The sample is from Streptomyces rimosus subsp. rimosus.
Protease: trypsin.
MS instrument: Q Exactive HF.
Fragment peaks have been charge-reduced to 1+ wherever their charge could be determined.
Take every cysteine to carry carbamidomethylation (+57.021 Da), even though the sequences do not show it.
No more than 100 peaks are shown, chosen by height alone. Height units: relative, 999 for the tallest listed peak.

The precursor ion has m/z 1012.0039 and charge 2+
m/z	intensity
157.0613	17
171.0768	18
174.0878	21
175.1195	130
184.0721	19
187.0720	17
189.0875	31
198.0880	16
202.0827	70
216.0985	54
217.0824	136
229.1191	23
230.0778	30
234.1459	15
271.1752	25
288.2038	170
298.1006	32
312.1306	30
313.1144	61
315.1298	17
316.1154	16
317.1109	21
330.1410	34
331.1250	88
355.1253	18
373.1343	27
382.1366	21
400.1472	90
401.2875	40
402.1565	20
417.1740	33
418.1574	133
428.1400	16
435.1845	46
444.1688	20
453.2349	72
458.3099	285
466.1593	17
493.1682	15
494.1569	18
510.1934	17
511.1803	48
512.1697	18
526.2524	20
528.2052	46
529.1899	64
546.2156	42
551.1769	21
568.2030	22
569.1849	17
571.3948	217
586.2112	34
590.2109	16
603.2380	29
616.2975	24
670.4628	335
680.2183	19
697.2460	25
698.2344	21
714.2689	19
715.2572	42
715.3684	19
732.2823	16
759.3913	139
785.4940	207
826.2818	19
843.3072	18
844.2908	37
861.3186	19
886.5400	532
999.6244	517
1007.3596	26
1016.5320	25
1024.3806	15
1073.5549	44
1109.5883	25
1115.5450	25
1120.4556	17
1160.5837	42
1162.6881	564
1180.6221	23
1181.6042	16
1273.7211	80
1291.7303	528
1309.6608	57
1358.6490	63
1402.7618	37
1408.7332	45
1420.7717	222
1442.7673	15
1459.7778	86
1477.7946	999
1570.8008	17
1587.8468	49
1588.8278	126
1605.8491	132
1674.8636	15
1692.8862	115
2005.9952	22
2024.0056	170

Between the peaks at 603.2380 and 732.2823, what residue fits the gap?
Gap: 129.0443 | Match: glutamate (E) | Residue mass: 129.0426

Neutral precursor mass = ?
With 1.00728 as the proton mass, (m/z − 1.00728) × 2 = 2021.993 Da.

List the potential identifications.
- TDNSQGEEYLTDVLGILR [99%]

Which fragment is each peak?
174.0878 (internal NS-CO), 175.1195 (y1), 184.0721 (internal NS-H2O), 187.0720 (internal GE), 189.0875 (a2), 198.0880 (internal SQ-H2O), 202.0827 (internal NS), 216.0985 (internal SQ), 217.0824 (b2), 230.0778 (internal DN), 271.1752 (y2-NH3), 288.2038 (y2), 312.1306 (internal NSQ-H2O), 313.1144 (b3-H2O), 315.1298 (internal QGE), 316.1154 (internal GEE), 317.1109 (internal DNS), 330.1410 (internal NSQ), 331.1250 (b3), 400.1472 (b4-H2O), 401.2875 (y3), 418.1574 (b4), 458.3099 (y4), 528.2052 (b5-H2O), 529.1899 (b5-NH3), 546.2156 (b5), 571.3948 (y5), 586.2112 (b6-NH3), 603.2380 (b6), 670.4628 (y6), 714.2689 (b7-H2O), 715.2572 (b7-NH3), 732.2823 (b7), 785.4940 (y7), 843.3072 (b8-H2O), 844.2908 (b8-NH3), 861.3186 (b8), 886.5400 (y8), 999.6244 (y9), 1007.3596 (b9-NH3), 1024.3806 (b9), 1120.4556 (b10-NH3), 1162.6881 (y10), 1273.7211 (y11-H2O), 1291.7303 (y11), 1402.7618 (y12-H2O), 1420.7717 (y12), 1459.7778 (y13-H2O), 1477.7946 (y13), 1587.8468 (y14-H2O), 1588.8278 (y14-NH3), 1605.8491 (y14), 1674.8636 (y15-H2O), 1692.8862 (y15)